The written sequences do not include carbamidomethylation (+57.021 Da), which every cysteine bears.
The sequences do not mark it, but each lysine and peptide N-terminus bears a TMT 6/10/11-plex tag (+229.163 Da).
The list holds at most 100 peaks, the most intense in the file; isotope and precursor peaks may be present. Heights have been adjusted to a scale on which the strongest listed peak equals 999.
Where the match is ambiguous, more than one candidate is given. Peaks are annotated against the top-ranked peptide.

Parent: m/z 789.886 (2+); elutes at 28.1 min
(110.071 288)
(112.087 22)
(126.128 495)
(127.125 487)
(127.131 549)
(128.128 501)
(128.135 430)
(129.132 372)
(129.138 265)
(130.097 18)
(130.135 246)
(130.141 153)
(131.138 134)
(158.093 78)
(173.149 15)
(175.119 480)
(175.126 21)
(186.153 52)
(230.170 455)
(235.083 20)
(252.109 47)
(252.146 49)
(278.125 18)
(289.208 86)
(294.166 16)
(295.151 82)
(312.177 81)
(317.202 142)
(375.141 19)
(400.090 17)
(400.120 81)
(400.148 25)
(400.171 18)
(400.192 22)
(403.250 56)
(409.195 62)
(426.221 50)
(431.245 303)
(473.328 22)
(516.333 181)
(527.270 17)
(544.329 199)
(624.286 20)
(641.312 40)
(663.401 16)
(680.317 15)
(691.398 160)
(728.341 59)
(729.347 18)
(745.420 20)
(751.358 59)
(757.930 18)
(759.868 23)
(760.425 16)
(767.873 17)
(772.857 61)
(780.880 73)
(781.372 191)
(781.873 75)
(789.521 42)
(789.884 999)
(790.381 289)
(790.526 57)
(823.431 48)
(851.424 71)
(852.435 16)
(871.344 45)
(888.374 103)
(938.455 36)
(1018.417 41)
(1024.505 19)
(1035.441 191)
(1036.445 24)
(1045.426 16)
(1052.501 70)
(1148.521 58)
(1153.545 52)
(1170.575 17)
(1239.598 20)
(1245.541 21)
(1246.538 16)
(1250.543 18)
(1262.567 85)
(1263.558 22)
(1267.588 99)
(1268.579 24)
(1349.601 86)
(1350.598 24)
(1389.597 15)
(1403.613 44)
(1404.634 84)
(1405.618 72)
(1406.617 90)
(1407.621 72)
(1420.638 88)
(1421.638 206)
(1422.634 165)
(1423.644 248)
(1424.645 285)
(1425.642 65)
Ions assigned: y1 at 175.119, y2 at 312.177, y3 at 426.221, y4 at 527.270, y5 at 641.312, y6 at 728.341, y7 at 888.374, y8 at 1035.441, y9 at 1148.521, y10 at 1262.567, b1 at 317.202, b2 at 431.245, b3 at 544.329, b4 at 691.398, b5 at 851.424, b6 at 938.455, b7 at 1052.501, b8 at 1153.545, b9 at 1267.588, b10 at 1404.634, y1-NH3 at 158.093, y2-H2O at 294.166, y2-NH3 at 295.151, y3-NH3 at 409.195, y5-NH3 at 624.286, y7-NH3 at 871.344, y8-NH3 at 1018.417, y10-NH3 at 1245.541, a1 at 289.208, a2 at 403.250, a3 at 516.333, a4 at 663.401, a5 at 823.431, a7 at 1024.505, a9 at 1239.598, p-H2O++ at 780.880, p-NH3++ at 781.372, p++ at 789.884, int. NH at 252.109, imm H at 110.071, imm R-NH3 at 112.087, whole tag at 230.170, reporter ion at 126.128, reporter ion at 127.125, reporter ion at 127.131, reporter ion at 128.128, reporter ion at 128.135, reporter ion at 129.132, reporter ion at 129.138, reporter ion at 130.135, reporter ion at 130.141, reporter ion at 131.138, y6 M+1 at 729.347, p-NH3++ M+1 at 781.873, p++ M+1 at 790.381, y8 M+1 at 1036.445, y10-NH3 M+1 at 1246.538
Candidate: SNIFCSNTNHR
P(correct): 99%
Runners-up: -
PTMs: only the fixed ones | Elemental formula: C62[13C]4H104N21[15N]O21S | Calculated monoisotopic mass: 1577.7572 Da | Explained intensity: 80% | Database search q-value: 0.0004 | Protein: PML nuclear body scaffold (Pml, F1M589) | Protein positions: 206-216 | Organism: Rattus norvegicus | Order taken from the database: none

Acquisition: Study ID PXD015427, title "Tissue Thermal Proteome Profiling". organism=Rattus norvegicus. Digestion of the proteins employed trypsin. Which instrument and fragmentation? Q Exactive and HCD.